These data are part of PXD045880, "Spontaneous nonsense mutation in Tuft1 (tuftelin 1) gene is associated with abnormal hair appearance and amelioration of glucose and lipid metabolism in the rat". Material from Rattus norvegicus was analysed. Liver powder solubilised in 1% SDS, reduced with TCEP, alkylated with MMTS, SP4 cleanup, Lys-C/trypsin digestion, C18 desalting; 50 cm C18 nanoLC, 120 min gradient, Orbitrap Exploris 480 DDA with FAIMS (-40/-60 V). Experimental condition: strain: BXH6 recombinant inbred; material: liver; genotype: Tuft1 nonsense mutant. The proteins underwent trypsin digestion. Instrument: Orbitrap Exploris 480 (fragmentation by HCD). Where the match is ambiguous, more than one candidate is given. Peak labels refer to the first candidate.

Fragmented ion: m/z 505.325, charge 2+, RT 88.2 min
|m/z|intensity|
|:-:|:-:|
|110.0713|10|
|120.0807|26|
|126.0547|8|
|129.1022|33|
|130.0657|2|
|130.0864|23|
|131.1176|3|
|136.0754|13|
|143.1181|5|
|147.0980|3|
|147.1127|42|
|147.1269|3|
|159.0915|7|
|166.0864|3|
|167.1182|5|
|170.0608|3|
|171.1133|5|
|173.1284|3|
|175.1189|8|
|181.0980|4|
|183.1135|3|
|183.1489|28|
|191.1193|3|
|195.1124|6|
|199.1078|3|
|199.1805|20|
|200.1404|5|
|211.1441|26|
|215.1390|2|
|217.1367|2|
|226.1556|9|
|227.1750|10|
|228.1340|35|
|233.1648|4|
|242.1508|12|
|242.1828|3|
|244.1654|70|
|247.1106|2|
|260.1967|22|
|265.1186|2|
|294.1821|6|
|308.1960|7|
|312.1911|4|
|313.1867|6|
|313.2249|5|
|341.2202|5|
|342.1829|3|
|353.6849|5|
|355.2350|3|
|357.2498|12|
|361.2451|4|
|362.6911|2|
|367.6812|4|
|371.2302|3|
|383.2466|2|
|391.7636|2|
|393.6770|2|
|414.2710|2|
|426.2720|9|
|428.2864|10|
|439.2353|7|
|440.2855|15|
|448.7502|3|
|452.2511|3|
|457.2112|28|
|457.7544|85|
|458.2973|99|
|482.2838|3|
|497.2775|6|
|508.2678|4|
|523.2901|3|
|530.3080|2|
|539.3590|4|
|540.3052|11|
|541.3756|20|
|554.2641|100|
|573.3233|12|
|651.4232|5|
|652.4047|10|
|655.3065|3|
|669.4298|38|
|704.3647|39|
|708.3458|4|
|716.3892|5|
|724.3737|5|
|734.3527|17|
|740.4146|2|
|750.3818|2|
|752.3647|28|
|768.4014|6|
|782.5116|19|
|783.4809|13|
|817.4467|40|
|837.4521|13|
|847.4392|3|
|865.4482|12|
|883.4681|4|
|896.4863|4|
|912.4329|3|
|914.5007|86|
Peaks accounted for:
- 147.1127: y1 +K
- 244.1654: y2 +P
- 357.2498: y3 +L
- 428.2864: y4 +A
- 541.3756: y5 +L
- 669.4298: y6 +Q
- 782.5116: y7 +L
- 391.7636: y7²⁺
- 228.1340: b3 +GGL
- 341.2202: b4 +L
- 129.1022: y1-H2O
- 130.0864: y1-NH3
- 226.1556: y2-H2O
- 652.4047: y6-NH3
- 383.2466: y7-NH3²⁺
- 452.2511: b5-NH3
- 200.1404: a3
- 313.2249: a4
- 313.1867: int QLA
- 355.2350: int LLQ
- 426.2720: int LQLA
Potential peptides:
#1 GGLLQLALPK (99%)
Chemical formula: C47H84N12O12 | Backbone bonds with an ion: 7 of 9 | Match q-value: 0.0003 | Protein match: Ubiquitin carboxyl-terminal hydrolase 19 (Usp19, Q6J1Y9) | Protein positions: 120-129 | Taxon: Rattus norvegicus